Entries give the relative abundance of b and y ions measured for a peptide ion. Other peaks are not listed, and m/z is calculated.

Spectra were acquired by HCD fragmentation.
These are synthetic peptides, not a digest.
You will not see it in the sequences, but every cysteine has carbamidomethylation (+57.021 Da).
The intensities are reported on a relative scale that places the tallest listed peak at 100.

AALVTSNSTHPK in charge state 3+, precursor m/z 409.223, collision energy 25
143.0815 / 54 = b_2+ | 147.1128 / 3 = y_1+ | 244.1656 / 39 = y_2+ | 256.1656 / 32 = b_3+ | 285.1557 / 2 = y_5++ | 342.1772 / 5 = y_6++ |
355.2340 / 5 = b_4+ | 381.2245 / 7 = y_3+ | 385.6932 / 17 = y_7++ | 436.2170 / 100 = y_8++ | 482.2722 / 10 = y_4+ | 485.7513 / 59 = y_9++ |
542.2933 / 38 = y_10++ | 543.3137 / 3 = b_6+ | 569.3042 / 26 = y_5+ | 577.8118 / 14 = y_11++ | 683.3471 / 34 = y_6+ | 770.3792 / 53 = y_7+ |
871.4268 / 94 = y_8+ | 970.4952 / 9 = y_9+

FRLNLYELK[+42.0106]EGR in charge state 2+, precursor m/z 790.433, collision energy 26
175.1190 / 19 = y_1+ | 232.1404 / 91 = y_2+ | 304.1768 / 20 = b_2+ | 361.1830 / 5 = y_3+ | 531.2885 / 8 = y_4+ | 644.3879 / 51 = b_5+ |
773.4152 / 55 = y_6+ | 807.4512 / 7 = b_6+ | 936.4938 / 100 = b_7+ | 1049.5626 / 33 = y_8+ | 1163.6055 / 28 = y_9+ | 1219.6833 / 22 = b_9+ |
1276.6896 / 45 = y_10+ | 1348.7260 / 79 = b_10+ | 1405.7474 / 9 = b_11+

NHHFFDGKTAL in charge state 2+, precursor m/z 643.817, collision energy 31
132.1019 / 22 = y_1+ | 203.1390 / 14 = y_2+ | 252.1091 / 100 = b_2+ | 389.1680 / 30 = b_3+ | 492.2278 / 12 = b_8++ | 518.2665 / 12 = y_9++ |
536.2365 / 12 = b_4+ | 542.7516 / 22 = b_9++ | 578.2701 / 19 = b_10++ | 683.3049 / 8 = b_5+ | 751.3985 / 15 = y_7+ | 798.3318 / 21 = b_6+ |
855.3533 / 15 = b_7+ | 898.4669 / 17 = y_8+ | 983.4482 / 9 = b_8+ | 1035.5258 / 32 = y_9+

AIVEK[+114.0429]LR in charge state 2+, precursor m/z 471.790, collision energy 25
175.1190 / 14 = y_1+ | 185.1284 / 36 = b_2+ | 284.1969 / 10 = b_3+ | 288.2030 / 12 = y_2+ | 379.7296 / 45 = y_5++ | 436.2716 / 6 = y_6++ |
530.3409 / 19 = y_3+ | 655.3774 / 6 = b_5+ | 659.3835 / 51 = y_4+ | 758.4519 / 100 = y_5+ | 768.4614 / 3 = b_6+

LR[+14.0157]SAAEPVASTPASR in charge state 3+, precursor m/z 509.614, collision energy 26
175.1190 / 1 = y_1+ | 215.6241 / 11 = y_4++ | 266.1479 / 4 = y_5++ | 321.6821 / 9 = b_6++ | 333.1881 / 2 = y_3+ | 370.2085 / 95 = b_7++ |
419.7427 / 22 = b_8++ | 430.2408 / 56 = y_4+ | 442.2773 / 3 = b_4+ | 443.2431 / 26 = y_9++ | 455.2613 / 20 = b_9++ | 498.7773 / 3 = b_10++ |
513.3143 / 14 = b_5+ | 531.2885 / 15 = y_5+ | 618.3206 / 48 = y_6+ | 642.3569 / 100 = b_6+ | 689.3577 / 87 = y_7+ | 739.4097 / 3 = b_7+ |
788.4261 / 9 = y_8+ | 838.4781 / 23 = b_8+ | 885.4789 / 5 = y_9+ | 909.5153 / 7 = b_9+ | 1097.5950 / 2 = b_11+

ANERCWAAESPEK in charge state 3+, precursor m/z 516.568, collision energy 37
147.1128 / 25 = y_1+ | 186.0873 / 10 = b_2+ | 187.1077 / 2 = y_3++ | 276.1554 / 12 = y_2+ | 315.1299 / 3 = b_3+ | 373.2082 / 100 = y_3+ |
409.1741 / 4 = b_6++ | 444.6927 / 1 = b_7++ | 460.2402 / 65 = y_4+ | 471.2310 / 11 = b_4+ | 588.2485 / 4 = b_10++ | 589.2828 / 21 = y_5+ |
617.2877 / 5 = y_10++ | 631.2617 / 15 = b_5+ | 660.3199 / 73 = y_6+ | 681.8090 / 10 = y_11++ | 731.3570 / 38 = y_7+ | 738.8304 / 10 = y_12++ |
817.3410 / 15 = b_6+ | 888.3781 / 13 = b_7+ | 917.4363 / 2 = y_8+ | 959.4152 / 4 = b_8+ | 1077.4669 / 1 = y_9+

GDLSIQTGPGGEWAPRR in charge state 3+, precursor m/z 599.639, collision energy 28
173.0557 / 2 = b_2+ | 175.1190 / 2 = y_1+ | 286.1397 / 9 = b_3+ | 343.1983 / 2 = y_5++ | 373.1718 / 12 = b_4+ | 486.2558 / 3 = b_5+ |
513.2674 / 12 = y_9++ | 541.7781 / 40 = y_10++ | 592.3020 / 61 = y_11++ | 656.3312 / 100 = y_12++ | 685.3893 / 1 = y_5+ | 712.8733 / 46 = y_13++ |
715.3621 / 1 = b_7+ | 756.3893 / 63 = y_14++ | 812.9313 / 7 = y_15++

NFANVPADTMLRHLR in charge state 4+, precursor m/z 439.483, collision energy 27
175.1190 / 4 = y_1+ | 262.1186 / 12 = b_2+ | 333.1557 / 10 = b_3+ | 403.8889 / 45 = y_10+++ | 413.2474 / 3 = y_6++ | 447.1987 / 14 = b_4+ |
463.7713 / 15 = y_7++ | 521.2847 / 24 = y_8++ | 546.2671 / 10 = b_5+ | 556.8033 / 46 = y_9++ | 605.3297 / 100 = y_10++ | 654.8639 / 3 = y_11++ |
711.8854 / 2 = y_12++

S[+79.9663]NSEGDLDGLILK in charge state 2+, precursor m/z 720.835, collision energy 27
147.1128 / 27 = y_1+ | 260.1969 / 34 = y_2+ | 282.0486 / 16 = b_2+ | 369.0806 / 11 = b_3+ | 373.2809 / 18 = y_3+ | 543.3865 / 32 = y_5+ |
658.4134 / 23 = y_6+ | 771.4974 / 33 = y_7+ | 886.5244 / 22 = y_8+ | 943.5459 / 100 = y_9+ | 1072.5885 / 46 = y_10+ | 1159.6205 / 15 = y_11+

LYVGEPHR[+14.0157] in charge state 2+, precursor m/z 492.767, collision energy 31
189.1346 / 17 = y_1+ | 277.1547 / 49 = b_2+ | 305.1588 / 4 = y_5++ | 354.6930 / 6 = y_6++ | 376.2231 / 1 = b_3+ | 423.2463 / 50 = y_3+ |
436.2247 / 5 = y_7++ | 552.2889 / 7 = y_4+ | 609.3104 / 86 = y_5+ | 708.3787 / 100 = y_6+ | 871.4421 / 15 = y_7+